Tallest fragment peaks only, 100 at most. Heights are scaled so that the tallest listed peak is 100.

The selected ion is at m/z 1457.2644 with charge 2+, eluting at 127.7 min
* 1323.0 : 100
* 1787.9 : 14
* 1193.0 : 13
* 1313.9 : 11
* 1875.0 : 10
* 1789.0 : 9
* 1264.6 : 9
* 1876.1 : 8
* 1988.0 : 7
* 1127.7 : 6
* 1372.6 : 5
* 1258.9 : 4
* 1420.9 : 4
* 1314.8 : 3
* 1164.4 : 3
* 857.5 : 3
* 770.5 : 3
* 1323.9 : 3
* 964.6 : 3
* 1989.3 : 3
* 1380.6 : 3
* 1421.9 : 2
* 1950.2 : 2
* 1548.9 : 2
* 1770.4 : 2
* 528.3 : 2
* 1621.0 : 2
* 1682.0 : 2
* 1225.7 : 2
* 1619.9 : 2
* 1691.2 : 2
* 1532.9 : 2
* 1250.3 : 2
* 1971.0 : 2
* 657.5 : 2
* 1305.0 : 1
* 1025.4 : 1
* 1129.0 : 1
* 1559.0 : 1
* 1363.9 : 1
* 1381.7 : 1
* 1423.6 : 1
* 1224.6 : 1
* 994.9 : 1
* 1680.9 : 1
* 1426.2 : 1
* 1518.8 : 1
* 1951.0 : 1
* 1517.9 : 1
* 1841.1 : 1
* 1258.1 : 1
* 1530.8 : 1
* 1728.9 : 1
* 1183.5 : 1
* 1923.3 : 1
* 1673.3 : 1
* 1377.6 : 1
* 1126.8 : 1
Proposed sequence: [+57.0215]-IVPYGPIEISPAAQGVHYGQSVFEGLK
Match confidence: 0.80
Alternative assignments: none of these 0.20
Peaks accounted for: {"y9": 964.6, "y10": 1127.7, "y22^2+": 1164.4, "y23^2+": 1193.0, "y11": 1264.6, "y25-H2O^2+": 1313.9, "y25^2+": 1323.0, "y26^2+": 1372.6, "y13": 1420.9, "y13 iso1": 1421.9, "y14": 1548.9, "y17": 1787.9, "y17 iso1": 1789.0, "y18": 1875.0, "y18 iso1": 1876.1, "b18": 1950.2, "b18 iso1": 1951.0, "y19": 1988.0}

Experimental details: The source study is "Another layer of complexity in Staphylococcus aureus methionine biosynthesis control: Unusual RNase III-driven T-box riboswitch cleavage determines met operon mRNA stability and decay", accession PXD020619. The sample was prepared from Staphylococcus aureus subsp. aureus str. Newman. Sample conditions: strain: Newman; material: cells; medium: chemically defined medium without methionine; treatment: methionine addition after methionine deprivation; dose: 10 mM methionine; time: 60 min after methionine addition; method: Orbitrap Elite, label-free. Protein cleavage by trypsin. Peptides were fragmented with CID. MS2 resolution: low (0.5 m/z tolerance).